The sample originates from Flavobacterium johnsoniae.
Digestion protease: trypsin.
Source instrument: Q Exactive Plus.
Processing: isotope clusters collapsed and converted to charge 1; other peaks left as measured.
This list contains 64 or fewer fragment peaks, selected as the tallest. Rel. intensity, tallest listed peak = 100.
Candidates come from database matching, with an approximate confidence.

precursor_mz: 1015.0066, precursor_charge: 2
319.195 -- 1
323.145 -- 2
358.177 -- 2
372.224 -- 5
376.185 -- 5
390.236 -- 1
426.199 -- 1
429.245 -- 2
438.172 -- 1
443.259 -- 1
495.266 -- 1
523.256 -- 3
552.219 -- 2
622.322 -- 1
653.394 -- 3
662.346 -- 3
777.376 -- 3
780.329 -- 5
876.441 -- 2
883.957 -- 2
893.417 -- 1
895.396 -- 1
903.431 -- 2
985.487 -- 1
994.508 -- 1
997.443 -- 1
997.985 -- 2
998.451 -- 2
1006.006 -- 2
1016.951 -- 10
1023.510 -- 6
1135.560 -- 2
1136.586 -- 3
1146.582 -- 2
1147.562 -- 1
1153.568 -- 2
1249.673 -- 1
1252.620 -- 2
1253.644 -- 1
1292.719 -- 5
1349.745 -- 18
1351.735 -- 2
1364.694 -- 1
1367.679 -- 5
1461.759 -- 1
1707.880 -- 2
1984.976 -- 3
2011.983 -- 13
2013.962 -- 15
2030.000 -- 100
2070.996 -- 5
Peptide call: (cam)-HQDNLDLLFVDGNTATAK
Match confidence: 45%
Lower-ranked matches: H(cam)QDNLDLLFVDGNTATAK 30%
Measured neutral mass: 2027.999 Da
Marked peaks (first sequence):
y3 319.195
b2 323.145
y4-H2O 372.224
y4 390.236
b3 438.172
b4 552.219
y7 662.346
y8 777.376
b6 780.329
y9 876.441
b7 893.417
precursor-H2O^2+ 1006.006
y10 1023.510
b9-H2O 1135.560
y11 1136.586
b9 1153.568
y12 1249.673
b10 1252.620
y13 1364.694
b11 1367.679